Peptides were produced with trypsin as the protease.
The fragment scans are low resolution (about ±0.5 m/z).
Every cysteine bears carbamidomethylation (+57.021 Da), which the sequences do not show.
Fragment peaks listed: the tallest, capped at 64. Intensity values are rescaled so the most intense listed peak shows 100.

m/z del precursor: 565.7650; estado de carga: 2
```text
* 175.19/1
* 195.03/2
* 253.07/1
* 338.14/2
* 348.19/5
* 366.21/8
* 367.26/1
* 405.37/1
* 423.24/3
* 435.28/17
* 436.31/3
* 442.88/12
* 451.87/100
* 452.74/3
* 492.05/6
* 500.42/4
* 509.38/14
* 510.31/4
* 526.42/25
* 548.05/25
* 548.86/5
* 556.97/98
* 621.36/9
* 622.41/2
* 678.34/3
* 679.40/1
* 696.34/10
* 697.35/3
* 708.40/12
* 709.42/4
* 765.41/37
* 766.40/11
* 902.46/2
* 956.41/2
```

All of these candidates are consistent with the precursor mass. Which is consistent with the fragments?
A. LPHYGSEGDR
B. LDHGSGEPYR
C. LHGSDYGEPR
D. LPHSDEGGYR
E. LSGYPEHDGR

Answer: B
Tally of matched b and y ions: 4 for A, 15 for B, 5 for C, 9 for D and 3 for E.

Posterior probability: 99%
Marked peaks: 175.19 is y1; 348.19 is b3-18; 366.21 is b3; 367.26 is b3 isotope; 423.24 is b4; 435.28 is y3; 436.31 is y3 isotope; 442.88 is y8-18(2+); 451.87 is y8(2+); 500.42 is y9-18(2+); 509.38 is y9(2+); 510.31 is b5; 556.97 is p-18(2+); 621.36 is y5; 622.41 is y5 isotope; 678.34 is b7-18; 679.40 is b7-18 isotope; 696.34 is b7; 697.35 is b7 isotope; 708.40 is y6; 709.42 is y6 isotope; 765.41 is y7; 766.40 is y7 isotope; 902.46 is y8; 956.41 is b9